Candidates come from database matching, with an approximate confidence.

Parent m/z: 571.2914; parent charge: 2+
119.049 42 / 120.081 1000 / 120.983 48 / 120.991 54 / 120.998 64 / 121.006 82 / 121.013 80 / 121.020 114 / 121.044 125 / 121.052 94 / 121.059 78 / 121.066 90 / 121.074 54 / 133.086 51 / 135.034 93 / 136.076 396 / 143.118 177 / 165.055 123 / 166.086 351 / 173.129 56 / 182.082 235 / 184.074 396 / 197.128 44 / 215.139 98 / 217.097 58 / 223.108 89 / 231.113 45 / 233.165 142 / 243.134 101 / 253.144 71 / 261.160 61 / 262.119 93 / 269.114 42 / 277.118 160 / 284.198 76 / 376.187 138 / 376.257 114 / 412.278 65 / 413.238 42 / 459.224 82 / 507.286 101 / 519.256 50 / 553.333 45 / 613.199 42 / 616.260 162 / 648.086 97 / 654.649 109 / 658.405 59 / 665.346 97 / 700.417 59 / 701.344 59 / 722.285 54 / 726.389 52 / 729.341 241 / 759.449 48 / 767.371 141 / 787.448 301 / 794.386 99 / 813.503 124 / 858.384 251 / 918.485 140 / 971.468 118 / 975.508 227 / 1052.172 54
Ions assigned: 182.082 (y1 +Y) | 616.260 (y4 +M(ox)MR) | 729.341 (y5 +L) | 858.384 (y6 +E) | 971.468 (y7 +L) | 284.198 (b3 +GIL) | 413.238 (b4 +E) | 665.346 (y5-CH4SO) | 794.386 (y6-CH4SO) | 143.118 (a2) | 136.076 (imm Y)
Interpretation: GILELM(ox)MRY
Probability correct: 55%
Competing matches: GILELMM(ox)RY (45%)
Organism: Homo sapiens

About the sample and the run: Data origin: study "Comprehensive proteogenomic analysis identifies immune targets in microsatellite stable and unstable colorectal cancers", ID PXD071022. Source organism: Homo sapiens. Recorded for this sample: material: primary tumor tissue (colon); clinical group: gastrointestinal stromal tumor; extract: HLA class I peptides (W6/32 immunoprecipitation). Data were acquired on peptides that had not been treated with a protease. MS instrument: Orbitrap Ascend.